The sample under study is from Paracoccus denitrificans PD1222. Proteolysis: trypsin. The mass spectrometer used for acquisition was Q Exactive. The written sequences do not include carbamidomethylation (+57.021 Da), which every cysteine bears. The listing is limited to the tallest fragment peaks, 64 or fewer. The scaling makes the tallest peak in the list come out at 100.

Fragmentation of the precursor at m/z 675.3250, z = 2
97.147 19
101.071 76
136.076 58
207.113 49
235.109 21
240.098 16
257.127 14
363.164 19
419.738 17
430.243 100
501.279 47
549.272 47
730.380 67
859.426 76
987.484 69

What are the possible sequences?
YAQQETQAPGTR (0.99)

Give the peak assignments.
430.243 [y4], 501.279 [y5], 730.380 [y7], 859.426 [y8], 987.484 [y9], 235.109 [b2], 363.164 [b3], 549.272 [y10-H2O^2], 207.113 [a2], 101.071 [immonium Q], 136.076 [immonium Y]

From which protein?
Excalibur calcium-binding domain-containing protein (Pden_0577, A1AZJ5), residues 100 to 111.

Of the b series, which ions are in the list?
b2 and b3.

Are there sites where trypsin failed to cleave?
The peptide contains none.

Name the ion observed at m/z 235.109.
m/z 235.109 is due to b2, that is, the first 2 residues (YA), charge 1+.